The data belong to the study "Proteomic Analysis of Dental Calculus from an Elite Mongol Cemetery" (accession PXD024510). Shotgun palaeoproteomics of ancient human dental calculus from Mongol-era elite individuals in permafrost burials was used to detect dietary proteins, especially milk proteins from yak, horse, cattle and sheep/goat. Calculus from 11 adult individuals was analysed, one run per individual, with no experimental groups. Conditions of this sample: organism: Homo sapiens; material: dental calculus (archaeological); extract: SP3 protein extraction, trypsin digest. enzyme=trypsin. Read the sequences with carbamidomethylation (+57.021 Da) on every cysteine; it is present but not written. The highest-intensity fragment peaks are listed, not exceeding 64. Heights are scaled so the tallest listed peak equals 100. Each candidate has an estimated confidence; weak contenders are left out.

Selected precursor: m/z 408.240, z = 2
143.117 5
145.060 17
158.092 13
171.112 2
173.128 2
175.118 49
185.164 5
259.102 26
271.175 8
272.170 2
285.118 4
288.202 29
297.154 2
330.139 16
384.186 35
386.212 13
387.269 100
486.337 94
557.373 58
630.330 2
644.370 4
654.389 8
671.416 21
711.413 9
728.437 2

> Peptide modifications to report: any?
Nope.

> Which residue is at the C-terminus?
R, that is, arginine.

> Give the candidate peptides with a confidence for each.
SGNAVVLR (99%)

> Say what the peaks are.
143.12 (internal AV-CO), 145.06 (b2), 158.09 (y1-NH3), 171.11 (internal AV), 175.12 (y1), 259.10 (b3), 271.18 (y2-NH3), 288.20 (y2), 330.14 (b4), 387.27 (y3), 486.34 (y4), 557.37 (y5), 654.39 (y6-NH3), 671.42 (y6), 711.41 (y7-NH3), 728.44 (y7)

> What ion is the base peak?
For m/z 387.269, the assignment is y3: the last 3 residues (VLR), charge 1+.

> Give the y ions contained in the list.
y1, y2, y3, y4, y5, y6 and y7.

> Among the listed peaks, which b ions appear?
b2, b3 and b4.

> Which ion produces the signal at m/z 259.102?
m/z 259.102 is b3: the first 3 residues (SGN), charge 1+.